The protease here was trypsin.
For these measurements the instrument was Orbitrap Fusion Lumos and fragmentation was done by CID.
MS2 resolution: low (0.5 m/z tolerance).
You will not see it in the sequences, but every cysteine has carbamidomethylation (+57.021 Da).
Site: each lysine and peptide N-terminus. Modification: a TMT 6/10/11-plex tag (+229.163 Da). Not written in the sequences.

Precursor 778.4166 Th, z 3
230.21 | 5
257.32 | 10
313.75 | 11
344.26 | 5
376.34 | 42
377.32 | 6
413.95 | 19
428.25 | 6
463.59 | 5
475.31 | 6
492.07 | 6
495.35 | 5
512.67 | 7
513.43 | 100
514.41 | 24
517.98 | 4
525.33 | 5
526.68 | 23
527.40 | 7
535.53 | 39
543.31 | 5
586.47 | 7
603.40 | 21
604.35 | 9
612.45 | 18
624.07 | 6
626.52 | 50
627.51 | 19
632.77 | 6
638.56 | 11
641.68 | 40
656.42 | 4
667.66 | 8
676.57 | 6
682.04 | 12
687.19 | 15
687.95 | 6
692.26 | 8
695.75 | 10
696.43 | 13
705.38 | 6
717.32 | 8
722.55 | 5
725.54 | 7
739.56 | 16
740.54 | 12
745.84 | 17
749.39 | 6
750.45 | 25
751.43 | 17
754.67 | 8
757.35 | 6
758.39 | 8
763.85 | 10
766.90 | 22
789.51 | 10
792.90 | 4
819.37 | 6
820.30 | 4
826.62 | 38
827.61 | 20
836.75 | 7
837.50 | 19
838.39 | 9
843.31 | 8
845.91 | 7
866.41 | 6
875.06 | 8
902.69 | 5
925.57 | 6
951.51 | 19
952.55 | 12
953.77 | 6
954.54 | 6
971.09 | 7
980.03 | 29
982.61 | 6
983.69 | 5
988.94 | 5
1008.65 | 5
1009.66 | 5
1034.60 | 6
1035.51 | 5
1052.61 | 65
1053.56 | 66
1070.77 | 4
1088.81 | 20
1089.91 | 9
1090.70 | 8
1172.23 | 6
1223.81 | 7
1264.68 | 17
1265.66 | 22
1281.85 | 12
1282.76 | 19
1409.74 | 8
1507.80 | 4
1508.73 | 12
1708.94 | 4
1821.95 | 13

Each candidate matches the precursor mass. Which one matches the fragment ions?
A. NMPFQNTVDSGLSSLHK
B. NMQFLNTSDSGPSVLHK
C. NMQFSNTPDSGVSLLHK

C, namely NMQFSNTPDSGVSLLHK. Matched b and y ions stand at 10 for A, 14 for B and 28 for C.

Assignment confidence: high, 99%
Fragment matches:
y2++: 257.32
y3++: 313.75
b1: 344.26
y1: 376.34
y1 M+1: 377.32
y5++: 413.95
b2: 475.31
y7++: 492.07
y2-H2O: 495.35
y2: 513.43
y2 M+1: 514.41
y8++: 535.53
b3-NH3: 586.47
b3: 603.40
b3 M+1: 604.35
b9-H2O++: 624.07
y3: 626.52
y3 M+1: 627.51
y10++: 641.68
b10++: 676.57
y11++: 692.26
y4: 739.56
b4: 750.45
b12++: 754.67
y5: 826.62
y5 M+1: 827.61
b5: 837.50
b5 M+1: 838.39
y6: 925.57
b6: 951.51
b6 M+1: 952.55
y7: 982.61
b7-H2O: 1034.60
b7: 1052.61
b9: 1264.68
y10: 1281.85
b12: 1507.80